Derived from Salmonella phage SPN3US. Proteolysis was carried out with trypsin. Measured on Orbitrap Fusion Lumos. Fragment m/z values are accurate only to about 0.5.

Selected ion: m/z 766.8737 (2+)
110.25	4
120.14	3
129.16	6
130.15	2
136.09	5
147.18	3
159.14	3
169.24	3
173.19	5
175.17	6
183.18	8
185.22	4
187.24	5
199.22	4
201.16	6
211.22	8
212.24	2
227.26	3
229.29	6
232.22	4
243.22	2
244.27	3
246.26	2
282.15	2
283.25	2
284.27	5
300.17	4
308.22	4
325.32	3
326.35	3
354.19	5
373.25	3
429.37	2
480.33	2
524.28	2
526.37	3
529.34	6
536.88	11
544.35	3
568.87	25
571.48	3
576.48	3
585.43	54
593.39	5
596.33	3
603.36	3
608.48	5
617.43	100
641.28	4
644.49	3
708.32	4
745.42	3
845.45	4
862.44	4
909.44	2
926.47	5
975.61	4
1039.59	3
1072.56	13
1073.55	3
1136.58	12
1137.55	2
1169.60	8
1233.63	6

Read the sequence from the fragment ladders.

The precursor has m/z 766.8737 and charge 2+, which gives a neutral mass of 1531.733 Da.

y series read C-terminus first; origin at water plus a proton (19.018):
y1 175.17: +156.15 = R
y2 246.26: +71.09 = A
y4 480.33: +234.07 = perhaps A + Y, or F + S, or H + P, or M(+15.99) + S (order unknown)
y5 593.39: +113.06 = L/I
y6 708.32: +114.93 = D
y 926.47: +218.15 = perhaps A + F, or A + M(+15.99), or M + S (order unknown)
y 1039.59: +113.12 = L/I
y 1136.58: +96.99 = P
y 1233.63: +97.05 = P
Delta mass, final y ion to intact peptide (MH+): 299.11 = perhaps L/I + W (order unknown)

b series, N-terminal end first, starting from the mass of a proton (1.007):
b 187.24: +186.23 = perhaps W, or A + D, or E + G, or S + V (order unknown)
b 300.17: +112.93 = L/I

Result: <gap 186.23>LPPL<gap 218.15>DL<gap 234.07>AR, incomplete where a mass is shown. I and L are not distinguished.

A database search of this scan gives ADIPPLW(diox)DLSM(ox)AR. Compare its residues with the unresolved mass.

186.23 Da is AD, whose residues add up to 186.064.
218.15 Da is W(diox), whose residues add up to 218.069.
234.07 Da is SM(ox), whose residues add up to 234.067.
The peptide's calculated mass is 1531.734 Da.

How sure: probable
Matched peaks: 617.43 y10++ | 568.87 y9++ | 1136.58 y9 | 1233.63 y10 | 175.17 y1 | 593.39 y5 | 926.47 y7 | 187.24 b2 | 300.17 b3 | 708.32 y6 | 1039.59 y8 | 169.24 b2-H2O | 159.14 a2 | 909.44 y7-NH3 | 480.33 y4 | 1137.55 y9 iso1 | 246.26 y2 | 282.15 b3-H2O